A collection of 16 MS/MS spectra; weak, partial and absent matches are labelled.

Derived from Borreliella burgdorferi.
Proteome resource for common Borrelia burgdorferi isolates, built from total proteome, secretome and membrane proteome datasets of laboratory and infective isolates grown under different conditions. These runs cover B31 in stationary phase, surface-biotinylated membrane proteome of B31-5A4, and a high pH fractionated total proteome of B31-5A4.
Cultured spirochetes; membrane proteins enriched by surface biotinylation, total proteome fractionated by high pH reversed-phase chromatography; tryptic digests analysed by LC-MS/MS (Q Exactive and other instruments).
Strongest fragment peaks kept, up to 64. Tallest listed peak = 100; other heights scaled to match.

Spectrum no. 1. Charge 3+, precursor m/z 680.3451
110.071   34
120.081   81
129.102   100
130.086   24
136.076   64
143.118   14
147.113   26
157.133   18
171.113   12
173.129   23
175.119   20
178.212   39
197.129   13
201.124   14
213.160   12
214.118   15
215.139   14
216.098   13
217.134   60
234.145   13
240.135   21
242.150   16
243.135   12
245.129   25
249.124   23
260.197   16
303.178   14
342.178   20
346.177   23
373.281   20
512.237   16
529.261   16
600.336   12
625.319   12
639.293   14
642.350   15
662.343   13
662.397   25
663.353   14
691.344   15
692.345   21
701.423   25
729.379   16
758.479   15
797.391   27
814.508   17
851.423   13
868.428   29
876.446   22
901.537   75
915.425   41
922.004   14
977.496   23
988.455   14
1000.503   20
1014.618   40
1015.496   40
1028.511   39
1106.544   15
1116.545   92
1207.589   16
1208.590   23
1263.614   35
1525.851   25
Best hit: not identified

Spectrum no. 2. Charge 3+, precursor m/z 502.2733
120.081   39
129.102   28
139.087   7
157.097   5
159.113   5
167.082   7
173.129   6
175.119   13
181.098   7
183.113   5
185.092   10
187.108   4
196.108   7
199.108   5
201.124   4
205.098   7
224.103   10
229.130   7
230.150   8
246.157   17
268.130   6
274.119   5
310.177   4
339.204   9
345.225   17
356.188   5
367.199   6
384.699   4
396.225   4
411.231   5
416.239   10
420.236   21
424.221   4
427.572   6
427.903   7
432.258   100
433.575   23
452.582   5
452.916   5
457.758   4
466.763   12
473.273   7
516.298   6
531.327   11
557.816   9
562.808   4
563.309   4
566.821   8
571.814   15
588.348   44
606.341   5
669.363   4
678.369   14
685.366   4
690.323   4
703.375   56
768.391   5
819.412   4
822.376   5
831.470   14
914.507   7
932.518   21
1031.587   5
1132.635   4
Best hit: SLT[Phospho]FFLKGVSGIR (65%) or S[Phospho]LTFFLKGVSGIR (35%)
Localization is not certain.
Assigned peaks, assuming the first: {"175.12": "y1", "345.23": "y3", "432.26": "y4", "531.33": "y5", "588.35": "y6", "201.12": "b2", "183.11": "b2-H2O", "173.13": "a2", "120.08": "immonium F"}

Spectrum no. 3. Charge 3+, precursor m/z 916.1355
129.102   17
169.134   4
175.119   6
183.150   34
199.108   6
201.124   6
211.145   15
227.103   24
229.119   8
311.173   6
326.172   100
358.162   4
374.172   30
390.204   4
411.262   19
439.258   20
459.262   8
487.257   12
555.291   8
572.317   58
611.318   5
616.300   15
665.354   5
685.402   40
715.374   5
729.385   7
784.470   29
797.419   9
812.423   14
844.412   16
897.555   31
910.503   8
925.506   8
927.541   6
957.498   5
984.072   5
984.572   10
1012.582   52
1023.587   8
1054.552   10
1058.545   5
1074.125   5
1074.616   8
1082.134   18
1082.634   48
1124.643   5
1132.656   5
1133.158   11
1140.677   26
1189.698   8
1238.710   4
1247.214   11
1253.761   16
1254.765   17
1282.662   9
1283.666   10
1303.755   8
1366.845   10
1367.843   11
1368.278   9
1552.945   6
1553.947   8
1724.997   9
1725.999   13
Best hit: none found

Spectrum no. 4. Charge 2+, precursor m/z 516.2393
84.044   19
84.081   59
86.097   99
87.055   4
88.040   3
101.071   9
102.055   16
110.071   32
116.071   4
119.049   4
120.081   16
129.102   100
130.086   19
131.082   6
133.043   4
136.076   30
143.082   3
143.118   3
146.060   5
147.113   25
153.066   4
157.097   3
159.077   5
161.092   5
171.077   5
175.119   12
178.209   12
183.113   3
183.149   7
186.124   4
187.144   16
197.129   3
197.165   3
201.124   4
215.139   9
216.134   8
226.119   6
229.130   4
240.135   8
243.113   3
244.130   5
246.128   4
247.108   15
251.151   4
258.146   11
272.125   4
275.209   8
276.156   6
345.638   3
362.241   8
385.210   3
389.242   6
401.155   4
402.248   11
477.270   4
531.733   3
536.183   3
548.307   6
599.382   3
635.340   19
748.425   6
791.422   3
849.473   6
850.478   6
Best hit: KST[Phospho]SNSSIK (75%) or KS[Phospho]TSNSSIK (15%)
Localization is not certain.
Assigned peaks, assuming the first: {"147.11": "y1", "548.31": "y5", "635.34": "y6", "216.13": "b2", "129.10": "y1-H2O", "130.09": "y1-NH3", "84.08": "immonium K-NH3", "86.10": "immonium L/I", "87.06": "immonium N"}

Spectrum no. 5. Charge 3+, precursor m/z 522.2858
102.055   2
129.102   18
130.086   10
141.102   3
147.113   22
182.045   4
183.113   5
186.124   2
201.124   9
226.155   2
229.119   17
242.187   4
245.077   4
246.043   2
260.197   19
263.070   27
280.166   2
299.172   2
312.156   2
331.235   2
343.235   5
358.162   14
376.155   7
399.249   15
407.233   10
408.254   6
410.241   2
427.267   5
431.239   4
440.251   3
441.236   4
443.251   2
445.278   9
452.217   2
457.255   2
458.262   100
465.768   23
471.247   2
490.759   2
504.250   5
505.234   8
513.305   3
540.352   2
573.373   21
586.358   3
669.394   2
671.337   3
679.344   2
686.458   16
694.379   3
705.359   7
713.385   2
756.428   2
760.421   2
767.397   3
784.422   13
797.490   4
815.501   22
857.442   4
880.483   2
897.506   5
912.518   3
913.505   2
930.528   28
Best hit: none found

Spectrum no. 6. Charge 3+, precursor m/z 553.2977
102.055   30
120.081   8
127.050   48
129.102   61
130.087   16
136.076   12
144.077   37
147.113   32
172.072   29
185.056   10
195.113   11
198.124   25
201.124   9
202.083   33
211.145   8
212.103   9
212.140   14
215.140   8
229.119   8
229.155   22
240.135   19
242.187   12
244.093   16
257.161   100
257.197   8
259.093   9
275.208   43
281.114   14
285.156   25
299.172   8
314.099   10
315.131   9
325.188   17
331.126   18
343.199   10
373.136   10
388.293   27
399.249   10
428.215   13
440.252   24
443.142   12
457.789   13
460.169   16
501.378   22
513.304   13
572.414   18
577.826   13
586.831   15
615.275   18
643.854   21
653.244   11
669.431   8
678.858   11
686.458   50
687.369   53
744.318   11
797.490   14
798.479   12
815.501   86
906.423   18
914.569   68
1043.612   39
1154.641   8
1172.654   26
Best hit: no reliable match

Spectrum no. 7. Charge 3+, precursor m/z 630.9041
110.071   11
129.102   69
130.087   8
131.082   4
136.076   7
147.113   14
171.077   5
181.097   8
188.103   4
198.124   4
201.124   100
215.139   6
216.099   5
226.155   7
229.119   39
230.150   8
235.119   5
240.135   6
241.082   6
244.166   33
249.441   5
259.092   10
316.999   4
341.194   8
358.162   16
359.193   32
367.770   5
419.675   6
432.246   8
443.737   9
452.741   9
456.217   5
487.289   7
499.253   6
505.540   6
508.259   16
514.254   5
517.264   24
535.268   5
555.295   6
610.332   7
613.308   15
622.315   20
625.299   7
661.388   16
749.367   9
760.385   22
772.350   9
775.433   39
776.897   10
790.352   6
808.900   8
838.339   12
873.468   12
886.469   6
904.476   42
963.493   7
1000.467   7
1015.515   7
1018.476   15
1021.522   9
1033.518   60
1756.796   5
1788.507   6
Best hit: no reliable match

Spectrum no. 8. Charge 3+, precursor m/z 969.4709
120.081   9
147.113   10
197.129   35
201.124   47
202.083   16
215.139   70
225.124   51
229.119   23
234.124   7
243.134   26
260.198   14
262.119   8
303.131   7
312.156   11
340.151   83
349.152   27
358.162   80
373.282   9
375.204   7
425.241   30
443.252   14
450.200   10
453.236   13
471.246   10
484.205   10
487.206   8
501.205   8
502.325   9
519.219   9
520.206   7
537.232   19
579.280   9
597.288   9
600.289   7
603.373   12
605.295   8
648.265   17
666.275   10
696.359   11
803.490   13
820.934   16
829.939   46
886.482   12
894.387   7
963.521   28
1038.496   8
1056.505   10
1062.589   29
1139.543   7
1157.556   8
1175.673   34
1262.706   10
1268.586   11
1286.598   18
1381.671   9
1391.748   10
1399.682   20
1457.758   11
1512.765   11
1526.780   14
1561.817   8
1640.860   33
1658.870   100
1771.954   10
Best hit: LDIESTSNFLPS[Phospho]MESIVC[Carbamidomethyl]SLTEILK (35%) or LDIEST[Phospho]SNFLPSMESIVC[Carbamidomethyl]SLTEILK (20%) or LDIES[Phospho]TSNFLPSMESIVC[Carbamidomethyl]SLTEILK (20%) or LDIESTS[Phospho]NFLPSMESIVC[Carbamidomethyl]SLTEILK (20%)
Localization is not certain.
Assigned peaks, assuming the first: {"147.11": "y1", "260.20": "y2", "373.28": "y3", "502.33": "y4", "603.37": "y5", "803.49": "y7", "963.52": "y8", "1062.59": "y9", "1175.67": "y10", "1262.71": "y11", "1391.75": "y12", "229.12": "b2", "471.25": "b4", "453.24": "b4-H2O", "201.12": "a2", "443.25": "a4", "303.13": "int. TSN", "340.15": "int. DIE-H2O", "349.15": "int. SNF", "358.16": "int. DIE", "375.20": "int. NFL", "450.20": "int. TSNF", "120.08": "immonium F"}

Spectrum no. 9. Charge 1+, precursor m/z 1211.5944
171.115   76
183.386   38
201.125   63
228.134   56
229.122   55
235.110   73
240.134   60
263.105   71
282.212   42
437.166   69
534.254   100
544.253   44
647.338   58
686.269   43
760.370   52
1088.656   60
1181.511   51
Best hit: no reliable match

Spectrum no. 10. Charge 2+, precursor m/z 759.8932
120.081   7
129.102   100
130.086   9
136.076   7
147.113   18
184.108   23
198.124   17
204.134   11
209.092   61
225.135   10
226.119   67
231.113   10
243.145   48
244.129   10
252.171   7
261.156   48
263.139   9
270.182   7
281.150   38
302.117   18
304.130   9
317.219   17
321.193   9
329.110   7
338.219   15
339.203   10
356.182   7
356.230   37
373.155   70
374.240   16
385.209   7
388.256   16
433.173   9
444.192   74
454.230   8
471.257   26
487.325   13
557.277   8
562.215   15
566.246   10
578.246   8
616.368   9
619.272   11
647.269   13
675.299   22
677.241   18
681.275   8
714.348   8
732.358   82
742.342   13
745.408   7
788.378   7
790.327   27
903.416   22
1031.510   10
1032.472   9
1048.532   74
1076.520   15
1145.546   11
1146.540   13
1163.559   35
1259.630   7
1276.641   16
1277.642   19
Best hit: EILDSRHIT[Phospho]LNK (85%) or EILDS[Phospho]RHITLNK (10%)
Localization is not certain.
Assigned peaks, assuming the first: {"147.11": "y1", "261.16": "y2", "374.24": "y3", "1048.53": "y8", "1163.56": "y9", "1276.64": "y10", "1145.55": "b9", "129.10": "y1-H2O", "130.09": "y1-NH3", "243.15": "y2-H2O", "244.13": "y2-NH3", "356.23": "y3-H2O", "788.38": "y6-NH3", "1031.51": "y8-NH3", "1146.54": "y9-NH3", "1259.63": "y10-NH3", "1277.64": "y10 isotope"}

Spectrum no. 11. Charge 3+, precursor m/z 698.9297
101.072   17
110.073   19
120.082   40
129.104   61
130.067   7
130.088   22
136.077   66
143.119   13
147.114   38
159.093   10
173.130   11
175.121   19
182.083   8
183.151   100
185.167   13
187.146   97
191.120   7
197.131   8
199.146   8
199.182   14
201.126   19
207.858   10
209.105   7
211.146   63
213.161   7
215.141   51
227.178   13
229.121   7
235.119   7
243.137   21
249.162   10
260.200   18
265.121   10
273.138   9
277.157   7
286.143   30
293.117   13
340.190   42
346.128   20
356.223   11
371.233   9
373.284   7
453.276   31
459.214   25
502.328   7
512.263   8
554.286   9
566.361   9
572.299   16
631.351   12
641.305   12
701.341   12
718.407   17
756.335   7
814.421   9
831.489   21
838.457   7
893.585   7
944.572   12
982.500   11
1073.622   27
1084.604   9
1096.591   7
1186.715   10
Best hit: not identified

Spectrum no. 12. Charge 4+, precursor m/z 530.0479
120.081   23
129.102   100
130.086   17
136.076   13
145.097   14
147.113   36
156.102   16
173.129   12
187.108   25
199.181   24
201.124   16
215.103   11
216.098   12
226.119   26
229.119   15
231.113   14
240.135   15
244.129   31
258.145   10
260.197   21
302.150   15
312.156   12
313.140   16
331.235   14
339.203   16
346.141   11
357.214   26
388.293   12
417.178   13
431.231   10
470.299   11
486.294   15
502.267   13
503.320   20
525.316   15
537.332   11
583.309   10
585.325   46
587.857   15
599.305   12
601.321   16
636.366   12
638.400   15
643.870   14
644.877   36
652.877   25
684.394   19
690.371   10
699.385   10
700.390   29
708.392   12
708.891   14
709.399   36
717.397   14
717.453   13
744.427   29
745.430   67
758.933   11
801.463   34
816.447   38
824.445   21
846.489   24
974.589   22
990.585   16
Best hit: no confident match

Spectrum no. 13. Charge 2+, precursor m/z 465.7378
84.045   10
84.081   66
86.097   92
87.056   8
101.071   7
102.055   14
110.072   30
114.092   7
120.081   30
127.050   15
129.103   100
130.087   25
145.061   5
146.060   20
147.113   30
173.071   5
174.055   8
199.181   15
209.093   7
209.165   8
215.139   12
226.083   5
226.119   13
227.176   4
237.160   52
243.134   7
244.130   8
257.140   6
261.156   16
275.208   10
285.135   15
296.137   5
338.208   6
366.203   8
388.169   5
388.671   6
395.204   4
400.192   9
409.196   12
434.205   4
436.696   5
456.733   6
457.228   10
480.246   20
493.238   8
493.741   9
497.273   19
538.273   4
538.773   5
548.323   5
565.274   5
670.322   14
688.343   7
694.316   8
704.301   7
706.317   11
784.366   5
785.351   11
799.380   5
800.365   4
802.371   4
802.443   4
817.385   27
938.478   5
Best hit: IIIS[Phospho]YNK (60%) or IIISY[Phospho]NK (35%)
Localization is not certain.
Assigned peaks, assuming the first: {"147.11": "y1", "261.16": "y2", "704.30": "y5", "817.39": "y6", "409.20": "y6++", "227.18": "b2", "670.32": "b5", "784.37": "b6", "129.10": "y1-H2O", "130.09": "y1-NH3", "244.13": "y2-NH3", "493.24": "y4-H3PO4", "799.38": "y6-H2O", "800.37": "y6-NH3", "400.19": "y6-H2O++", "209.17": "b2-H2O", "199.18": "a2", "456.73": "p-H2O++", "457.23": "p-NH3++", "84.08": "immonium K-NH3", "86.10": "immonium L/I", "87.06": "immonium N"}

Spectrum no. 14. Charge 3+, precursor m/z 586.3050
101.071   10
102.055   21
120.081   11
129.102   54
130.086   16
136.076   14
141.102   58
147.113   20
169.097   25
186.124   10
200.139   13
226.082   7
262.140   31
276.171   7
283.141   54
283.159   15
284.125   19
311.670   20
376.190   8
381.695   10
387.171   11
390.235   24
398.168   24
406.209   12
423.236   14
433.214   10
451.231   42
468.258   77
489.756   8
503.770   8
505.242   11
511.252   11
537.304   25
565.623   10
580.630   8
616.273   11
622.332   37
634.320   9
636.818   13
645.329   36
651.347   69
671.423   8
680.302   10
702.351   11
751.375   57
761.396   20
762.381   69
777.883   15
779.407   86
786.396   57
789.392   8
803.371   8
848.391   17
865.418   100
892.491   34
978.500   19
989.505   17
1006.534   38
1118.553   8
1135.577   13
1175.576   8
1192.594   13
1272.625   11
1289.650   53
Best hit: no confident match

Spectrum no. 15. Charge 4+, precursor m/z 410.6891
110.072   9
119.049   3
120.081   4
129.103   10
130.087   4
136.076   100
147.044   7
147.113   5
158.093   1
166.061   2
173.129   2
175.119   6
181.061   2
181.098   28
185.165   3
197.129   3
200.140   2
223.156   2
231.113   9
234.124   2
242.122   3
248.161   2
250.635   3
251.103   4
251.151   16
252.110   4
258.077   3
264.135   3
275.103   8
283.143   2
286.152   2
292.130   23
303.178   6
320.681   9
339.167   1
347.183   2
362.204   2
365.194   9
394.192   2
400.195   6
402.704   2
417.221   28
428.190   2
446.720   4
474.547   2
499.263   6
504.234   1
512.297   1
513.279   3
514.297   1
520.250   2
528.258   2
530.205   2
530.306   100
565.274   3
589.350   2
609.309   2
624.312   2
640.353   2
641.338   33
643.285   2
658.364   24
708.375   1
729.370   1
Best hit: no reliable match

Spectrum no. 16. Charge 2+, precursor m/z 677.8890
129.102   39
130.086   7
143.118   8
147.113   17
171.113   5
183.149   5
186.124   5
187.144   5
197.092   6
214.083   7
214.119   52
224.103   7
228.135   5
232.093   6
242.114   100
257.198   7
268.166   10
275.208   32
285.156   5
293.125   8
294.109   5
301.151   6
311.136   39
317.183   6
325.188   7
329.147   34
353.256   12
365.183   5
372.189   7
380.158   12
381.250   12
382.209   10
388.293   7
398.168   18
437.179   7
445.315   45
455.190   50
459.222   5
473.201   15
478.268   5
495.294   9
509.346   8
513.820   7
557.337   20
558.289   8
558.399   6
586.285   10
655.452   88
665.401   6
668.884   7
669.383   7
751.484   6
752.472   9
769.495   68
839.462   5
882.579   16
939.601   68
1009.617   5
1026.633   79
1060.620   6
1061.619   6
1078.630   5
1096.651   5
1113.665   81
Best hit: none found